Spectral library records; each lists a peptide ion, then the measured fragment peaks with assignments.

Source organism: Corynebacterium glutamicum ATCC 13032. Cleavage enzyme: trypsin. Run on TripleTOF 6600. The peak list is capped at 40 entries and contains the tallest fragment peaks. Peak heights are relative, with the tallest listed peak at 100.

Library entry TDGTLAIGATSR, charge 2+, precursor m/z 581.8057
110.0749: 58%
112.0879: 30% (imm(R-NH3))
115.0784: 31%
129.0994: 82%
130.0746: 31%
145.0793: 39%
171.0991: 94%
175.1214: 77% (y1)
186.0864: 31%
187.1263: 31%
215.1157: 36%
217.0999: 62%
255.1440: 31%
274.1046: 55% (b3)
339.1265: 37%
357.1377: 37% (b4-H2O)
358.1517: 39%
364.1892: 28%
370.1896: 26%
414.2082: 30%
422.2125: 30%
427.1975: 39%
452.2303: 36%
454.2137: 26%
456.2901: 30%
460.2505: 25%
483.2716: 31%
491.2590: 77% (y5)
511.2233: 36%
527.7206: 49%
541.2469: 51%
558.2599: 25%
604.3398: 100% (y6)
675.3789: 86% (y7)
746.3659: 42%
788.4460: 61%
946.4351: 26%
946.5203: 37% (y10)
974.5088: 26%
1063.5040: 28%
Est. probability: 99%

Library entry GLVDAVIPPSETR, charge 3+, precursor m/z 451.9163
102.0562: 6% (imm(E))
143.1202: 33% (a2)
157.1021: 7%
171.1167: 21%
175.1204: 22% (y1)
185.1209: 13%
187.0722: 16% (internal DA)
215.1073: 23%
225.1615: 6%
241.1176: 7%
244.0959: 8%
256.1048: 8%
259.1476: 11%
270.1843: 7% (b3)
276.1715: 35% (y2)
286.1429: 26% (y5-H2O 2+)
296.1240: 15%
313.2271: 6%
314.1385: 7%
354.2027: 11%
356.8327: 8%
357.1784: 12%
385.2078: 6% (b4)
393.2871: 9%
397.1895: 11%
397.8401: 89%
411.2189: 7%
415.8361: 14%
428.2563: 10%
439.2405: 9%
456.2425: 14% (b5)
492.2371: 28% (y4)
556.2945: 7%
571.2852: 9% (y5-H2O)
572.2666: 8% (y5-NH3)
589.2969: 100% (y5)
669.3247: 14% (y6-NH3)
685.2993: 8%
686.3467: 63% (y6)
687.3393: 8%
Est. probability: 99%